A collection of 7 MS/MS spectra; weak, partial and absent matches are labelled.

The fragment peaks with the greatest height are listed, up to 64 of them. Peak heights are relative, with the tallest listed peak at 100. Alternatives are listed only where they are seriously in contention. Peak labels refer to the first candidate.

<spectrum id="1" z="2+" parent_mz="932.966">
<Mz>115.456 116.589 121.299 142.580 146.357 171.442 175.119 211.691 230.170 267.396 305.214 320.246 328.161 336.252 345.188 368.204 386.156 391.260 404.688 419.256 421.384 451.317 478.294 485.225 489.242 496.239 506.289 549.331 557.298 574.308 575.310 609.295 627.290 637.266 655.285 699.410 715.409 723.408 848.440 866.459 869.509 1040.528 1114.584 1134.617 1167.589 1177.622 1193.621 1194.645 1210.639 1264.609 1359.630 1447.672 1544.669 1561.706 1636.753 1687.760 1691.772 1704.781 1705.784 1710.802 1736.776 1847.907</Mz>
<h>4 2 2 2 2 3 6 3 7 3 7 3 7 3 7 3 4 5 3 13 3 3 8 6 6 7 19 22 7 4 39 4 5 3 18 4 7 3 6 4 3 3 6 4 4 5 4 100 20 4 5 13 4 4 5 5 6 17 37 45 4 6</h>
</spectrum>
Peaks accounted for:
175.119 → y1
345.188 → y3
489.242 → y5
715.409 → y7
557.298 → y11²⁺
1210.639 → y12
1359.630 → y13
419.256 → b1
506.289 → b2
655.285 → b3
328.161 → y3-NH3
1193.621 → y12-NH3
391.260 → a1
478.294 → a2
627.290 → a3
496.239 → internal PPTAE
305.214 → cleaved tag
Suggested sequence: [+304.2071]-NSC[+45.9877]PPTAELLGSP[+15.9949]GR
Reliability: possible
Other contenders: -

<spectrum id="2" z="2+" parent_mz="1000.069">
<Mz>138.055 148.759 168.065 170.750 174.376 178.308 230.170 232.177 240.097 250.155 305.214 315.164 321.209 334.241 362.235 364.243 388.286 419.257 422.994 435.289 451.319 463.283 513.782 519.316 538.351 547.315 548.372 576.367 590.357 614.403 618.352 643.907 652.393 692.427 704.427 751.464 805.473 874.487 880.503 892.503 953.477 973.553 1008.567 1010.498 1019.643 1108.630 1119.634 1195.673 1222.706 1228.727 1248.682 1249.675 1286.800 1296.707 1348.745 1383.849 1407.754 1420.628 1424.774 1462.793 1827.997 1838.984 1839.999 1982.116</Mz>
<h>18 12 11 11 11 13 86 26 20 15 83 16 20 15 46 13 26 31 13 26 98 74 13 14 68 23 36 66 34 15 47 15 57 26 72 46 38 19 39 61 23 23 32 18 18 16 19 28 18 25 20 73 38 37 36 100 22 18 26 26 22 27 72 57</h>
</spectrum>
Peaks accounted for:
451.319 → y1
538.351 → y2
652.393 → y3
751.464 → y4
880.503 → y5
1008.567 → y6
362.235 → b1
463.283 → b2
576.367 → b3
704.427 → b4
805.473 → b5
892.503 → b6
1119.634 → b8
1248.682 → b9
874.487 → b6-H2O
973.553 → b7-H2O
334.241 → a1
435.289 → a2
548.372 → a3
315.164 → internal SVQ
305.214 → cleaved tag
Suggested sequence: (tmtpro)-GTIQTSVQEVNSK(tmtpro)
Reliability: confident
Other contenders: -
Bond coverage: 12 of 12
Peptide ends: one end was not made by the enzyme

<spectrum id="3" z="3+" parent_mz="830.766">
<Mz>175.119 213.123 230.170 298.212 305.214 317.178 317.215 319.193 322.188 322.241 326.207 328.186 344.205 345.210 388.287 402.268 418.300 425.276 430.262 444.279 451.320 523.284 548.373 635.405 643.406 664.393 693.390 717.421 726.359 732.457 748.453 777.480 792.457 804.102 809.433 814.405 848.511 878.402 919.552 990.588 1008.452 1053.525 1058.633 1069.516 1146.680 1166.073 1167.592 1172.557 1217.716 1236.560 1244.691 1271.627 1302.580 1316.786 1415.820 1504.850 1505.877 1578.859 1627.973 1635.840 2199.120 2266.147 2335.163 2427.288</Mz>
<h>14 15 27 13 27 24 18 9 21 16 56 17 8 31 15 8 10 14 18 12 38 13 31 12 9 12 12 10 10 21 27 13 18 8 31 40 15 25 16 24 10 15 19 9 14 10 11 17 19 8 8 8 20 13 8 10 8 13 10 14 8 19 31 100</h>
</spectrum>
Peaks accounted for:
451.320 → y1
326.207 → y3²⁺
748.453 → y4
523.284 → b1
693.390 → b3
792.457 → b4
1069.516 → b7
1058.633 → y7-CH4SO
1244.691 → y9-CH4SO
809.433 → parent-CH4SO³⁺
305.214 → cleaved tag
Suggested sequence: [+304.2071]-W[+31.9898]GLVC[+45.9877]AGLADM[+15.9949]ARPAEK[+304.2071]
Reliability: possible
Other contenders: -

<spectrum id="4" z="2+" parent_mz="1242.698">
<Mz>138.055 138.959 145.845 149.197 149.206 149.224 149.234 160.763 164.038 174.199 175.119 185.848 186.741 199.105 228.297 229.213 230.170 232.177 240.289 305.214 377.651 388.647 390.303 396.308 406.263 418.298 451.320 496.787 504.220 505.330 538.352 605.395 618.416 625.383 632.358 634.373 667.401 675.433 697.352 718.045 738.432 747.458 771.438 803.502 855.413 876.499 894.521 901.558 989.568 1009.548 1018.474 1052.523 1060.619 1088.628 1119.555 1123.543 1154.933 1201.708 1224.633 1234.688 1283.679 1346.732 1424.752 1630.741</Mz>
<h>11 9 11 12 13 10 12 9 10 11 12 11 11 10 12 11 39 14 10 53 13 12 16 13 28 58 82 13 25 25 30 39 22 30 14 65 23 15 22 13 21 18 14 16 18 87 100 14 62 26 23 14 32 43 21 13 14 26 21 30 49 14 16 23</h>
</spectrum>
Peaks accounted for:
451.320 → y1
667.401 → y3
738.432 → y4
1283.679 → y9
406.263 → b1
505.330 → b2
618.416 → b3
675.433 → b4
803.502 → b5
989.568 → b7
1088.628 → b8
1201.708 → b9
305.214 → cleaved tag
Suggested sequence: (tmtpro)-TVLGQGEVLPTAFEASEK(tmtpro)
Reliability: confident
Other contenders: -
Bond coverage: 11 of 17
Peptide ends: one end was not made by the enzyme

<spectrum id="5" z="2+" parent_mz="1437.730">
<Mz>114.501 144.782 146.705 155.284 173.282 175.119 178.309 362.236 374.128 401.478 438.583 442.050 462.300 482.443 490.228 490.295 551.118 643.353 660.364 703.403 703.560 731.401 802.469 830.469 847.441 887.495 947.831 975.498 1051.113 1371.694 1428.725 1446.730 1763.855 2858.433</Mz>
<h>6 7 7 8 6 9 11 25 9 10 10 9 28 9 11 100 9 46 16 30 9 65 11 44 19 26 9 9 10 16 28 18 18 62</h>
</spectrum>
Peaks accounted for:
175.119 → y1
643.353 → y6
847.441 → y8
975.498 → y9
1371.694 → y13
1428.725 → y14
362.236 → b1
490.295 → b2
660.364 → b4
731.401 → b5
830.469 → b6
887.495 → b7
1446.730 → b12
462.300 → a2
703.403 → a5
802.469 → a6
Suggested sequence: (tmtpro)-GQP(ox)GAVGPQGYNGP(ox)P(ox)GLQGFP(ox)GLQGR
Reliability: possible
Other contenders: -

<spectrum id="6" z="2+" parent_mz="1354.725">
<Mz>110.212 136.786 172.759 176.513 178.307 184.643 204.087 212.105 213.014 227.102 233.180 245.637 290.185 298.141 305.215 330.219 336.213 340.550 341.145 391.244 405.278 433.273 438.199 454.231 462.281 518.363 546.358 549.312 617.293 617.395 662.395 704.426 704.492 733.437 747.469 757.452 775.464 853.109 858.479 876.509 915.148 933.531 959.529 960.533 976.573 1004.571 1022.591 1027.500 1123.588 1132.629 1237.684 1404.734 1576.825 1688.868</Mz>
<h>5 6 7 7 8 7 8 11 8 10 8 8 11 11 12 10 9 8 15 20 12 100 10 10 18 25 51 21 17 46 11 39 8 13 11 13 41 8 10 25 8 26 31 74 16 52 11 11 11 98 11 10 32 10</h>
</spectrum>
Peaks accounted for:
757.452 → y7
433.273 → b1
546.358 → b2
617.395 → b3
704.426 → b4
405.278 → a1
518.363 → a2
305.215 → cleaved tag
Suggested sequence: (tmtpro)-QIASIQESIGETSSQSVVVAVDR isolated at M+1
Reliability: possible
Other contenders: -

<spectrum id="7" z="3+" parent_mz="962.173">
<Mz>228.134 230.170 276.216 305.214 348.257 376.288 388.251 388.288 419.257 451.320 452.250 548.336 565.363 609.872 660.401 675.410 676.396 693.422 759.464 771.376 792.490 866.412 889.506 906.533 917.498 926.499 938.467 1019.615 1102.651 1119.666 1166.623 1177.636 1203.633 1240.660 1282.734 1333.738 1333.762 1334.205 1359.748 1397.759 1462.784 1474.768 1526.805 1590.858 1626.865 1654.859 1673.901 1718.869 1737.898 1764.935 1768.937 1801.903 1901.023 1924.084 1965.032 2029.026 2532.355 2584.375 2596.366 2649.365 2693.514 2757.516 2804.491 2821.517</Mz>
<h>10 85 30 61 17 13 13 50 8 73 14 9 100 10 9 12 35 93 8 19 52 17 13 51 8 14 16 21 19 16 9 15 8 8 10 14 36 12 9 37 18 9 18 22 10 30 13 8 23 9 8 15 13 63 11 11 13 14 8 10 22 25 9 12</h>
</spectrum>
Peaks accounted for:
451.320 → y1
565.363 → y2
693.422 → y3
792.490 → y4
906.533 → y5
1019.615 → y6
1718.869 → b9
548.336 → y2-NH3
675.410 → y3-H2O
676.396 → y3-NH3
889.506 → y5-NH3
1102.651 → y7-CH4SO
1359.748 → y9-CH4SO
1801.903 → b10-CH4SO
2029.026 → b12-CH4SO
305.214 → cleaved tag
Suggested sequence: (tmtpro)-M(diox)SMK(tmtpro)EVDEQM(ox)LNVQNK(tmtpro)
Reliability: unlikely
Other contenders: (tmtpro)-MSM(diox)K(tmtpro)EVDEQM(ox)LNVQNK(tmtpro) (unlikely); (tmtpro)-M(diox)SM(ox)K(tmtpro)EVDEQMLNVQNK(tmtpro) (unlikely)
These differ only in where the modification sits.

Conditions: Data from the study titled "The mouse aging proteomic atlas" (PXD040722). Source species: Mus musculus. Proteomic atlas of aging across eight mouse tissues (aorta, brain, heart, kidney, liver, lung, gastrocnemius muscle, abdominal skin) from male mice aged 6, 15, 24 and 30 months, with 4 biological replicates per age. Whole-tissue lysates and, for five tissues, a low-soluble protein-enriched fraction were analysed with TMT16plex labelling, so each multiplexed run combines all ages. Digestion enzyme: trypsin. Acquisition instrument: Orbitrap Fusion Lumos.